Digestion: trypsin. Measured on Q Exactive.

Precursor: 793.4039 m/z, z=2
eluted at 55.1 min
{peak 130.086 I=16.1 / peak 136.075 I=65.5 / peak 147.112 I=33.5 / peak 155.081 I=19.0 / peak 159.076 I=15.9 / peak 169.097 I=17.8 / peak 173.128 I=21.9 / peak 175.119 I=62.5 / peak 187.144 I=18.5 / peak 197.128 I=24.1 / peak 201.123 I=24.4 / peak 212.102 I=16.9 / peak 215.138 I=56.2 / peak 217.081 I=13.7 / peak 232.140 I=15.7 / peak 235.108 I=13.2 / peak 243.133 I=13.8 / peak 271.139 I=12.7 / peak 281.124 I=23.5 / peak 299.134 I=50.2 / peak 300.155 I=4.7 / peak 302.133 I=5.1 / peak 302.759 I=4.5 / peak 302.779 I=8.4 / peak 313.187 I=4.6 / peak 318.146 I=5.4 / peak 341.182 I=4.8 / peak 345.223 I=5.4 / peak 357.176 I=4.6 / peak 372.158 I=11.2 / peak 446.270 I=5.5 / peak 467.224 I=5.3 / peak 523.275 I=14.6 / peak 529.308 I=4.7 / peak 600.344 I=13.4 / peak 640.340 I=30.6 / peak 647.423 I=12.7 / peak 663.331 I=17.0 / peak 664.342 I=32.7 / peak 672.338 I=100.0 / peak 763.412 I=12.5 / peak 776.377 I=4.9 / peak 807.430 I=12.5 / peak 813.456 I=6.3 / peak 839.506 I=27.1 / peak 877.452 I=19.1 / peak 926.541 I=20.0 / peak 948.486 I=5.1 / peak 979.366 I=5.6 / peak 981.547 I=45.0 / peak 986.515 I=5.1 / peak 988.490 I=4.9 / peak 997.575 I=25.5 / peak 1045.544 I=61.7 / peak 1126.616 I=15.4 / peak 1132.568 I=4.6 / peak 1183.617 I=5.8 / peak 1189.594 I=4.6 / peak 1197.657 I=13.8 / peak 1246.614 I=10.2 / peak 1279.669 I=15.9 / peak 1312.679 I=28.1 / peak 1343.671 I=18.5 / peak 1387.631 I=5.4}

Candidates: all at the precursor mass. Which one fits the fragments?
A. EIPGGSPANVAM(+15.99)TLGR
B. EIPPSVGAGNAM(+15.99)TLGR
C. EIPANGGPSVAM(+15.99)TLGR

Answer: A

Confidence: secure
Peak annotations: 672.338: y14++ | 175.119: y1+ | 1045.544: y10+ | 215.138: a2+ | 299.134: PGGS internal | 981.547: y10-CH4SO+ | 664.342: y6+ | 640.340: y14-CH4SO++ | 877.452: y8+ | 1343.671: y14+ | 663.331: y14-H2O++ | 212.102: PGG internal | 1279.669: y14-CH4SO+ | 232.140: y2+ | 523.275: y10++ | 243.133: b2+ | 600.344: y6-CH4SO+ | 763.412: y7+ | 1246.614: y13+ | 813.456: y8-CH4SO+ | 446.270: y4+ | 345.223: y3+ | 318.146: VAM(+15.99) internal | 467.224: PGGSPA internal | 948.486: y9+ | 529.308: y5-CH4SO+ | 1132.568: y11+ | 1189.594: y12+